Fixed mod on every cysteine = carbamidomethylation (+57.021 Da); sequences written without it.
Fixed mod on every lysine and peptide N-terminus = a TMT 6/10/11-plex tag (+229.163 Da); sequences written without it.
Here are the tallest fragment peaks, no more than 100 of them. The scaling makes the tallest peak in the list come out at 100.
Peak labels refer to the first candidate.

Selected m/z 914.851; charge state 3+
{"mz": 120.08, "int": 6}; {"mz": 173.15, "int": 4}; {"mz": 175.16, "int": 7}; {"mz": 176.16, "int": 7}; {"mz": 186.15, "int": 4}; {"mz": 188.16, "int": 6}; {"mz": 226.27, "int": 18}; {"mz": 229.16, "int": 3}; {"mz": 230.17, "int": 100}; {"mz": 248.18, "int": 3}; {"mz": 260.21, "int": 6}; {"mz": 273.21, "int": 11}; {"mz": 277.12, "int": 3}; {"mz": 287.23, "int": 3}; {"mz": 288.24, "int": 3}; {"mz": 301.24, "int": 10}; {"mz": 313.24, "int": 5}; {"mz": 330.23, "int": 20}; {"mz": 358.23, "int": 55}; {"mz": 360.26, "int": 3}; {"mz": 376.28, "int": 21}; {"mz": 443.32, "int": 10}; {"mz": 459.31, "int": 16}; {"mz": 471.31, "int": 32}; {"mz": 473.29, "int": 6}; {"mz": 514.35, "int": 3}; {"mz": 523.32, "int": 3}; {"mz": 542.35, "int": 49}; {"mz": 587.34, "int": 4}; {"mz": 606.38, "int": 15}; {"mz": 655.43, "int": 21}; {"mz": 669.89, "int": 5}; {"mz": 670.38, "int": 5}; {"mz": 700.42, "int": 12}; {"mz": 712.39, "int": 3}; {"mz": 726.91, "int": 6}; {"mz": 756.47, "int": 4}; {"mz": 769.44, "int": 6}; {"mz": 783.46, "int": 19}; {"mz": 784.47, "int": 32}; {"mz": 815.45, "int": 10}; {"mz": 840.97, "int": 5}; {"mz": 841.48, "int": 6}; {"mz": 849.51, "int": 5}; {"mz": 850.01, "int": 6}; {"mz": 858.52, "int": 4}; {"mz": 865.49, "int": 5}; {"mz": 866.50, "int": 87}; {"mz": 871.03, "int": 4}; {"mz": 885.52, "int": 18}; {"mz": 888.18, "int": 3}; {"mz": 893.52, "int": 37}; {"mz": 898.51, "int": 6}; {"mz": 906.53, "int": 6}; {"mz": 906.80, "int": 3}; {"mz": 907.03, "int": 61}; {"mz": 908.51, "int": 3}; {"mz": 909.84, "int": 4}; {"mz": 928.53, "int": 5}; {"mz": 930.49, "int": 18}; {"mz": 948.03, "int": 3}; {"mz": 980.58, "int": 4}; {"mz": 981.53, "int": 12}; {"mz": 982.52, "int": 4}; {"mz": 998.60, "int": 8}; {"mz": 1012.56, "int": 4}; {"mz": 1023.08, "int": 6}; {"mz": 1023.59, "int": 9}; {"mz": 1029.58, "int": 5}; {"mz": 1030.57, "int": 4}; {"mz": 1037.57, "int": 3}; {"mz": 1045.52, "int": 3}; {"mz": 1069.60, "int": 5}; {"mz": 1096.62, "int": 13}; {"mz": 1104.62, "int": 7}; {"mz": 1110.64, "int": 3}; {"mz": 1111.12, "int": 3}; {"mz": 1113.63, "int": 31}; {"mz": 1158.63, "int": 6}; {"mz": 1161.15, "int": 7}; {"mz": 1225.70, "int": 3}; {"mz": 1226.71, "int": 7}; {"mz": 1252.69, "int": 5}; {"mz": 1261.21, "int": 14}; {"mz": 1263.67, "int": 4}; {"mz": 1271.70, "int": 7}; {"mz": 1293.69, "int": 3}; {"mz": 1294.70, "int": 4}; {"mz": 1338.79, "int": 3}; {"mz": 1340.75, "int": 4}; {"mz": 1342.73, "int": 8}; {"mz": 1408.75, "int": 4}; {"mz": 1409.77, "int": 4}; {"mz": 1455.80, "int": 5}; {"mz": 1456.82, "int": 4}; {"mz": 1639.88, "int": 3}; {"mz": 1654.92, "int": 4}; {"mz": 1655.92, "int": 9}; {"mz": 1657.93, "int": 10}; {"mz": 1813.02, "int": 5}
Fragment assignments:
ion	m/z
imm. F	120.08
tag ion	230.17
a1+	330.23
b1+	358.23
y1+	376.28
a2+	443.32
y2-CH4SO+	459.31
b2+	471.31
int(KD)	473.29
a3+	514.35
b3+	542.35
int(NKD)	587.34
y3-CH4SO+	606.38
b4+	655.43
y3+	670.38
int(DINK)	700.42
a5+	756.47
y4-CH4SO+	769.44
y9-CH4SO++	783.46
b5+	784.47
y9++	815.45
b11++	849.51
b11++ isotope	850.01
y5-CH4SO+	866.50
b6+	885.52
p-CH4SO+++	893.52
b12-NH3++	898.51
b12++	907.03
y5+	930.49
b7-H2O+	980.58
b7+	998.60
y6+	1045.52
b8-NH3+	1096.62
b8+	1113.63
b9+	1226.71
b10+	1340.75
Possible sequences: {"QLALETIDINKDPYFM[Oxidation]K": "confident, 99%"}
Elemental formula: C117[13C]12H207N24[15N]3O35S
Protein: Splicing factor 3A subunit 2 (SF3A2, Q15428)
Neutral mass: 2741.531 Da
Order not fixed by the main ion series: P13-Y14, F15-M16

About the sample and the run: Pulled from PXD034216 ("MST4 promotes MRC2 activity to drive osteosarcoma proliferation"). Sample from Homo sapiens. Recorded for this sample: strain: SaOS-2; material: osteosarcoma cells; tmt mix: MST4 overexpression and empty vector control, three replicates each. For digestion, trypsin was used. Measured on Orbitrap Fusion (HCD).